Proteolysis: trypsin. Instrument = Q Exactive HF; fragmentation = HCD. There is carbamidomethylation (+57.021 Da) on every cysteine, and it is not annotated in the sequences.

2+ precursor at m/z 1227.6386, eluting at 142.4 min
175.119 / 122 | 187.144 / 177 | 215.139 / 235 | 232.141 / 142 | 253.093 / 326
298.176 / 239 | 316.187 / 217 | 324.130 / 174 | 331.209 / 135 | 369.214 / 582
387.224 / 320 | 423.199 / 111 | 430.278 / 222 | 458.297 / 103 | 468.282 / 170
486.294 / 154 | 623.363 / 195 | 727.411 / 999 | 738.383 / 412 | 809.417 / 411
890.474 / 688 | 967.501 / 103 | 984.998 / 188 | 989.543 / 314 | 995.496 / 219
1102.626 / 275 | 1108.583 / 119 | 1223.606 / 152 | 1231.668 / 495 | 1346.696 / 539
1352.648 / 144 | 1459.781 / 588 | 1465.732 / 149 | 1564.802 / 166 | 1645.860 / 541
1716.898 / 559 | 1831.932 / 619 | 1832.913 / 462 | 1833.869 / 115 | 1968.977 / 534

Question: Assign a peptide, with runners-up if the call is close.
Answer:
1) TLTAVHDAWLDELVYPAEVVGR (99%)

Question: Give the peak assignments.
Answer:
y1 175.119
a2 187.144
b2 215.139
y2 232.141
internal HD 253.093
b3-18 298.176
b3 316.187
internal HDA 324.130
y3 331.209
b4-18 369.214
b4 387.224
internal AVHD 423.199
y4 430.278
a5 458.297
b5-18 468.282
b5 486.294
y7 727.411
b7 738.383
b8 809.417
y8 890.474
a9 967.501
y17^2+ 984.998
y9 989.543
b9 995.496
y10 1102.626
b10 1108.583
b11 1223.606
y11 1231.668
y12 1346.696
b12 1352.648
y13 1459.781
b13 1465.732
b14 1564.802
y14 1645.860
y15 1716.898
y16 1831.932
y17 1968.977

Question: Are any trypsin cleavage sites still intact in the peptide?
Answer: Missed cleavages: none.